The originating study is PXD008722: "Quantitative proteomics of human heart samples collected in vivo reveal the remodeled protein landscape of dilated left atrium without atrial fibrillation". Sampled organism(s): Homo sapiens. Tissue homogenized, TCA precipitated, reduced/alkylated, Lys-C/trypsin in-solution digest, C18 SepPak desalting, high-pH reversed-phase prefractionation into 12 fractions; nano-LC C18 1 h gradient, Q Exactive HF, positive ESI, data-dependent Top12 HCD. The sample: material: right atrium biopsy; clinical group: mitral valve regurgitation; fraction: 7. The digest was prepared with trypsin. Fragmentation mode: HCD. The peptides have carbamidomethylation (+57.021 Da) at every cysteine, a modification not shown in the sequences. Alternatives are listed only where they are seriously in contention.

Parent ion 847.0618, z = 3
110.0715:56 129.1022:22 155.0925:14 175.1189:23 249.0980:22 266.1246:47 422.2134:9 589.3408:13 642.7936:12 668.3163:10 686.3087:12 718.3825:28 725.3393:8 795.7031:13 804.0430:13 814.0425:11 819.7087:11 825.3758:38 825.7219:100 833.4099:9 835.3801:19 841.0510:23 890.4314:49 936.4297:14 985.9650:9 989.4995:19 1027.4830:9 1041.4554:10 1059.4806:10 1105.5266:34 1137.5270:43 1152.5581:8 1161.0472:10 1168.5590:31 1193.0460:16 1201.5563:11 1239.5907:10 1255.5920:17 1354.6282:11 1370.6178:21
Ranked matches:
  HQGVM(ox)VGM(ox)GQKDSYVGDEAQSKR | 0.99
Chemical formula: C103H167N33O38S2
Calculated mass: 2538.1591 Da
Error: +1.8 ppm
Matched intensity: 75%
Observed mass: 2538.164 Da
Peak assignments:
110.0715	H immonium
175.1189	y1
249.0980	b2-NH3
266.1246	b2
422.2134	b4
589.3408	y5
668.3163	b6
718.3825	y6
725.3393	b7
825.3758	b15²⁺
825.7219	p-CH4SO³⁺
833.4099	y7
841.0510	p-H2O³⁺
890.4314	y8
936.4297	y17²⁺
985.9650	y18²⁺
989.4995	y9
1027.4830	y19-CH4SO²⁺
1059.4806	y19²⁺
1105.5266	y21-CH4SO²⁺
1137.5270	y21²⁺
1152.5581	y10
1193.0460	y22-NH3²⁺
1201.5563	y22²⁺
1239.5907	y11
1354.6282	y12